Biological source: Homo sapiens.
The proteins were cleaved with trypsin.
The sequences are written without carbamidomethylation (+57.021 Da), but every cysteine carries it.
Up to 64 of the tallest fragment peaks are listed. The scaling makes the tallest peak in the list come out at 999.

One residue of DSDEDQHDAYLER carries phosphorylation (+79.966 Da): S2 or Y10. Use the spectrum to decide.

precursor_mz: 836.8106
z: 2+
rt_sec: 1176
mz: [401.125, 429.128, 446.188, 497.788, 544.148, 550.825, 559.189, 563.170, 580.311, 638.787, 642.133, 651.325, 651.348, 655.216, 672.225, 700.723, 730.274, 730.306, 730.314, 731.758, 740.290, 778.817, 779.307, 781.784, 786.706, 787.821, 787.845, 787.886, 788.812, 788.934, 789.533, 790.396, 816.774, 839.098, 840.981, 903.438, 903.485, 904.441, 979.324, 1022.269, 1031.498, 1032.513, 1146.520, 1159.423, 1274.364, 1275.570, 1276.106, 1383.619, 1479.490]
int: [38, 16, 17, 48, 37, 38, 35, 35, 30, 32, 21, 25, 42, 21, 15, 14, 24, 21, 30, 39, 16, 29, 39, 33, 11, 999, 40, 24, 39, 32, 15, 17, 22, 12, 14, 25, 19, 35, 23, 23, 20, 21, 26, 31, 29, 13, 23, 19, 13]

It is S2, and not Y10, that fits y_4 at 580.311, y_5 at 651.348 and y_9 at 1146.520. Modification site S2, peptide DS[Phospho]DEDQHDAYLER.

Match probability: 99%
Fragment matches:
429.128 b_4-98
544.148 b_5-98
580.311 y_4
642.133 b_5
651.348 y_5
672.225 b_6-98
730.306 y_12-98^2+
779.307 y_12^2+
787.821 precursor-98^2+
903.438 y_7
1022.269 b_8
1031.498 y_8
1146.520 y_9
1275.570 y_10